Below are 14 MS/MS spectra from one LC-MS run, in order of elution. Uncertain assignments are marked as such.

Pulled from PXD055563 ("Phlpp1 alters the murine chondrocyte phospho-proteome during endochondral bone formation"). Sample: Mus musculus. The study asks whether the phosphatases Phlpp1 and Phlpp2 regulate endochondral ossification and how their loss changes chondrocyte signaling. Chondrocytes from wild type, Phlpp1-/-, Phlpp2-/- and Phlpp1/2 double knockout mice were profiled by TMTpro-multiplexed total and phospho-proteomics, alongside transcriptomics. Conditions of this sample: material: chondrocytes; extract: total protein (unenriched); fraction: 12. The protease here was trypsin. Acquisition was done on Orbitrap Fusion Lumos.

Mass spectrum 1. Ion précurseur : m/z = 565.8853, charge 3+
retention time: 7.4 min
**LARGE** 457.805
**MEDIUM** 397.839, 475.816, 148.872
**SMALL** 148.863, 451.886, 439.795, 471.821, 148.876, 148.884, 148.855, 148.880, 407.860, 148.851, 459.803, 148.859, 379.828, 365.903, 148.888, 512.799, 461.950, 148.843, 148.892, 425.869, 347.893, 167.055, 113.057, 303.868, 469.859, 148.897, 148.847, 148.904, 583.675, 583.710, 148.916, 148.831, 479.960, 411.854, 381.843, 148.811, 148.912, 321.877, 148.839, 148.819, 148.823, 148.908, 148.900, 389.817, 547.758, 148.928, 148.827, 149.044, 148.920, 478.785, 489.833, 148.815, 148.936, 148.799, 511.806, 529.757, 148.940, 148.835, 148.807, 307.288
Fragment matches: none made
Call: none found

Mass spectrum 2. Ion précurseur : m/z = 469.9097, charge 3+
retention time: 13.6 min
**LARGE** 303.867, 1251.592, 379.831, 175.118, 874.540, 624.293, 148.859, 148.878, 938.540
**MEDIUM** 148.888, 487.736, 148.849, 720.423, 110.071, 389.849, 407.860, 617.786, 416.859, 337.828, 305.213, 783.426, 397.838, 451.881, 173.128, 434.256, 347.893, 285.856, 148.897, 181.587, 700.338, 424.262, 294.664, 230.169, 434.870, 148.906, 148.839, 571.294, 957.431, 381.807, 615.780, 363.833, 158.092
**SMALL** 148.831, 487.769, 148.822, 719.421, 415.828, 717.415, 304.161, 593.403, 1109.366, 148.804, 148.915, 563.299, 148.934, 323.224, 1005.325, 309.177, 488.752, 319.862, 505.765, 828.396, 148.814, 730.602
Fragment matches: 158.092 y1-NH3 | 175.118 y1 | 294.664 y4 2+ | 304.161 y2 | 305.213 cleaved tag | 434.256 b1 | 487.736 y7 2+ | 488.752 b5 2+ | 563.299 b2 | 571.294 y4-NH3 | 700.338 y5-NH3 | 828.396 y6-NH3 | 957.431 y7-NH3
Call: [+304.2071]-EEQERQER (prob. 95%)
Monoisotopic mass: 1406.7075 Da | Bonds covered: 6 of 7 | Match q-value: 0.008

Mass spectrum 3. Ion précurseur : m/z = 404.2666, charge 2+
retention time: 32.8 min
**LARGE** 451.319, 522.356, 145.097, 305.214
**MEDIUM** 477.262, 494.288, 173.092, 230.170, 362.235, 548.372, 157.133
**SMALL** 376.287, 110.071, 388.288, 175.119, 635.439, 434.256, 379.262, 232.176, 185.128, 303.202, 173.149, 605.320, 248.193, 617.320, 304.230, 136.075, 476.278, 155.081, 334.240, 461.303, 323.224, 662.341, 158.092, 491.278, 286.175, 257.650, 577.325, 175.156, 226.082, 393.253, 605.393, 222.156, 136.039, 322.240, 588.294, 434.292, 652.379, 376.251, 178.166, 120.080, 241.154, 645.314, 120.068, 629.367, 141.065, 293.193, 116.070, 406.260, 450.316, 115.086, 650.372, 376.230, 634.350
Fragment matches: none made
Call: not identified

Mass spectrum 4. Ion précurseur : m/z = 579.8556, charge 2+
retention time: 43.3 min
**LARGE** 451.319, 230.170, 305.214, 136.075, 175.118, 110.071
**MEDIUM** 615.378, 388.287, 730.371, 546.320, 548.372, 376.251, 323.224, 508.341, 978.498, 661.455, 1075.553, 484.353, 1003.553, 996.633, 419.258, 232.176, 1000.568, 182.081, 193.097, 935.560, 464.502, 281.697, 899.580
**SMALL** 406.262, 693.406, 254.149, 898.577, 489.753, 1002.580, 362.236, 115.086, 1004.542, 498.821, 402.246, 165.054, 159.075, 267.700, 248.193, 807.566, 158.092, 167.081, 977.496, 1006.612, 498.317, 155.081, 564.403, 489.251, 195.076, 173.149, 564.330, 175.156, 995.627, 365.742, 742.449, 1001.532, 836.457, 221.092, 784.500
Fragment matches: none made
Call: no peptide assigned

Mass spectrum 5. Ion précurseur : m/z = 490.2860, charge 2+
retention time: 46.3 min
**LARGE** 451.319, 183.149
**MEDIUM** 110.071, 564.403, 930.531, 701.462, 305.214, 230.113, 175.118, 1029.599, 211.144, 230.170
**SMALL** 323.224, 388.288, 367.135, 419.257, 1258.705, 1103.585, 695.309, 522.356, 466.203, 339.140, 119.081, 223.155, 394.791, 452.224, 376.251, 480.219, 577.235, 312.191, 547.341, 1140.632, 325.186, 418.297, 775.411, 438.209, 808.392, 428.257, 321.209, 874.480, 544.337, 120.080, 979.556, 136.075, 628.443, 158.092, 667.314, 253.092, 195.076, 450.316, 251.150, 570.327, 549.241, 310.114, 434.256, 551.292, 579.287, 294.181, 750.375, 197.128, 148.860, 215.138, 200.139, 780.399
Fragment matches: none made
Call: unassigned

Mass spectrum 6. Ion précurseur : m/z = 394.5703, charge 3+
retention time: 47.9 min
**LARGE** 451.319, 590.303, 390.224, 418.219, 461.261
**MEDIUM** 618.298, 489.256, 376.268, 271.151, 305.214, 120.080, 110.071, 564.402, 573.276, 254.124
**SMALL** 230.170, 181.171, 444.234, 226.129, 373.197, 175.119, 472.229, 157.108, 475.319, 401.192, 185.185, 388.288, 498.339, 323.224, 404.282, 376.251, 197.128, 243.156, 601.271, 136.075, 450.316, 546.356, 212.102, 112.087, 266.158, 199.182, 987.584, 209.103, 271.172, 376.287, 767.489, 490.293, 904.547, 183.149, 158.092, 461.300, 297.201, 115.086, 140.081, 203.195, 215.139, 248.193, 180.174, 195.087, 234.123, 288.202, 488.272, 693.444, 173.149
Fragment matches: none made
Call: no reliable match

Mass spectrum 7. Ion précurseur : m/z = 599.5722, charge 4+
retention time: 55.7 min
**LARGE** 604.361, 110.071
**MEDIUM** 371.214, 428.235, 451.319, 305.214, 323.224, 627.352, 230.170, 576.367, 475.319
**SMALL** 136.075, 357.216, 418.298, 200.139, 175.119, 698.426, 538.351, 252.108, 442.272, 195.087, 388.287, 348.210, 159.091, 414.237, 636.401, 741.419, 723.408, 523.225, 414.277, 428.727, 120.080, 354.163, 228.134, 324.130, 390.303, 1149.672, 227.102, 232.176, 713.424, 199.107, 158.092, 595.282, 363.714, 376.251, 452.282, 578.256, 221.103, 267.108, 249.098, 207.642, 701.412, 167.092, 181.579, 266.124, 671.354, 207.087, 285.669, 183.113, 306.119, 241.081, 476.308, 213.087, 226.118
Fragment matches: none made
Call: unidentified

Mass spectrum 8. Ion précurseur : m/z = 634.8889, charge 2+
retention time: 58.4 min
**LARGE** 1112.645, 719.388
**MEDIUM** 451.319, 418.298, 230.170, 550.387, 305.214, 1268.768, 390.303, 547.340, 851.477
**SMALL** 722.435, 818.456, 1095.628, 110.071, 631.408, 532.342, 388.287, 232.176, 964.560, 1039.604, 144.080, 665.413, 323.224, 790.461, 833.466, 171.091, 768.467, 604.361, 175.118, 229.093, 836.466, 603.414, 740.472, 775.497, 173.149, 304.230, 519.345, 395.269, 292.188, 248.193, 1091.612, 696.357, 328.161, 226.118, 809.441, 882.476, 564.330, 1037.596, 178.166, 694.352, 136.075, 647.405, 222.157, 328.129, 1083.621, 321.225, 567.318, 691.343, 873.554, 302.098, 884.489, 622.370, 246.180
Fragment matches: none made
Call: unknown

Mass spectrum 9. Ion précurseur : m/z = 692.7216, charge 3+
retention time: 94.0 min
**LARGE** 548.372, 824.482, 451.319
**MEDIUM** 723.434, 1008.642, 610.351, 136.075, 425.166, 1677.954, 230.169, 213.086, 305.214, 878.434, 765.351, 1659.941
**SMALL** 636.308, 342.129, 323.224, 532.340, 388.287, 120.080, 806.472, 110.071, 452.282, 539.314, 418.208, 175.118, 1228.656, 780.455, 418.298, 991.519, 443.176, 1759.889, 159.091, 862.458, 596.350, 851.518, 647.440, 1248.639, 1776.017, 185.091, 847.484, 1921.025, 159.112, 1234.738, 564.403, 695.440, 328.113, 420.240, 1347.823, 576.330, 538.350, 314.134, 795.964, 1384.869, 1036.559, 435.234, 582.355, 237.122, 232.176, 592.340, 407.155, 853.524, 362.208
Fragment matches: none made
Call: not identified

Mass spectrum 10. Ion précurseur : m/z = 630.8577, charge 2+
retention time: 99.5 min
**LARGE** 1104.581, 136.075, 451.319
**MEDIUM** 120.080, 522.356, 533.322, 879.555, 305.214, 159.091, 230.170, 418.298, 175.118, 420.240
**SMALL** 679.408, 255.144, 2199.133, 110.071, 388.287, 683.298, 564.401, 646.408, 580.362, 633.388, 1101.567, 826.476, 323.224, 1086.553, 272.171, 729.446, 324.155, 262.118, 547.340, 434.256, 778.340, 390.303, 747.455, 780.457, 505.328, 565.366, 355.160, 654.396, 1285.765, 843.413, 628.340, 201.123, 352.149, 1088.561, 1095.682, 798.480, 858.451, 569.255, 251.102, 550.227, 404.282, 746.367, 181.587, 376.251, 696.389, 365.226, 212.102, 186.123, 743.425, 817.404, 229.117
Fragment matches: 120.080 Imm-F | 136.075 Imm-Y | 175.118 y1 | 255.144 y2-NH3 | 272.171 y2 | 305.214 cleaved tag | 390.303 a1 | 418.298 b1 | 565.366 b2 | 679.408 b3 | 798.480 a4 | 826.476 b4 | 843.413 y6
Call: [+304.2071]-IFNFYPR (prob. 85%)
Monoisotopic mass: 1259.6987 Da | Bonds covered: 6 of 6 | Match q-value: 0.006 | Source protein: Dihydropyrimidinase-related protein 4 (Dpysl4, O35098) | Species: Mus musculus

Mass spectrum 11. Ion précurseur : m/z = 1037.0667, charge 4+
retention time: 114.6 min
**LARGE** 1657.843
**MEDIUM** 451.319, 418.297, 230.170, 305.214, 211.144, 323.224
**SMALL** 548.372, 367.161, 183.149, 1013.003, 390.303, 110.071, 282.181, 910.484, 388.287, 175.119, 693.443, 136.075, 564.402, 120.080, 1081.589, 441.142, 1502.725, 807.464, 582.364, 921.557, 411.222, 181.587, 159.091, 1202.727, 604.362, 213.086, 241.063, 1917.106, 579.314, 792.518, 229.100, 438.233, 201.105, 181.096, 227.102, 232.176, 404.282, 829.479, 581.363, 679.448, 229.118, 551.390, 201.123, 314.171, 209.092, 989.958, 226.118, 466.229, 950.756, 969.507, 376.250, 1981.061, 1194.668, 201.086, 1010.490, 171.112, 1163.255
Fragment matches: 282.181 internal PLA | 305.214 cleaved tag | 314.171 internal LAE | 367.161 internal GDPP | 411.222 internal PLAE | 451.319 y1 | 466.229 internal PPGDV | 564.402 y2 | 579.314 internal PPGDVL | 604.362 b3 | 693.443 y3 | 792.518 y4 | 921.557 y5 | 1202.727 y8 | 1657.843 b14
Call: [+304.2071]-EAVRPSAVGEGQGDPPGDVLPTPLAPMPLAEVELK[+304.2071] (prob. 60%)

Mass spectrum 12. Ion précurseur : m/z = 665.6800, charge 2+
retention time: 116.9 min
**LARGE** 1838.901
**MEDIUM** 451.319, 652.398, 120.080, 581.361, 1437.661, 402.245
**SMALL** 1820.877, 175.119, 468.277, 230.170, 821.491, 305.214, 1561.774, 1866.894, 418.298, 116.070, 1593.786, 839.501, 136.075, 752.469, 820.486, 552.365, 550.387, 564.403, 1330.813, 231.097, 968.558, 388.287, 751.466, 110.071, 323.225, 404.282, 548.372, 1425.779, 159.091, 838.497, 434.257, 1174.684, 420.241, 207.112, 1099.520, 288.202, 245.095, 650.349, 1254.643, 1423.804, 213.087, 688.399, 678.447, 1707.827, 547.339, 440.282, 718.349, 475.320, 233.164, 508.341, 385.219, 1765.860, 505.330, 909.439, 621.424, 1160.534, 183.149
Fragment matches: none made
Call: no reliable match

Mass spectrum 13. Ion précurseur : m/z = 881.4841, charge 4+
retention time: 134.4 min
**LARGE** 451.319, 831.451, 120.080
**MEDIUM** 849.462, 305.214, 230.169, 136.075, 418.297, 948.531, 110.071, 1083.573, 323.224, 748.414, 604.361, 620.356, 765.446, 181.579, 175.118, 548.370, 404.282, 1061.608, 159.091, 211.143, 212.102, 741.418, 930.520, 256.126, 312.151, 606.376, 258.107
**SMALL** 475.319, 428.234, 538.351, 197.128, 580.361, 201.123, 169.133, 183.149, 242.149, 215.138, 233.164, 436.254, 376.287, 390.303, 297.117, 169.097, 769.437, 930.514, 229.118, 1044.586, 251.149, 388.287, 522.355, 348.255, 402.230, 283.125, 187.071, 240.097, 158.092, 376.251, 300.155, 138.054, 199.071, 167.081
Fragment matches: none made
Call: unassigned

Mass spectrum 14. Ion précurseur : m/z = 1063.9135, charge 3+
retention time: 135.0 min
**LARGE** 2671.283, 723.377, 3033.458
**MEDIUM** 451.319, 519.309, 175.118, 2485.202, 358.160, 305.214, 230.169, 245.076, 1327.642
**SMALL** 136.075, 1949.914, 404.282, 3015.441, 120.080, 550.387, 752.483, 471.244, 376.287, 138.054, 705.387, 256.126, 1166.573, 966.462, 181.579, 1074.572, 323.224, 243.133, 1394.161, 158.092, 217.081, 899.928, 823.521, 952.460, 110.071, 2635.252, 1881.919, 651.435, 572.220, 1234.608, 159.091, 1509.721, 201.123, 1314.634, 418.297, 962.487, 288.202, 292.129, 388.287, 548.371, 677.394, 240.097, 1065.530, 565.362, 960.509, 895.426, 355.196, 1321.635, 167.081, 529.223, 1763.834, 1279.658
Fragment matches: none made
Call: no reliable match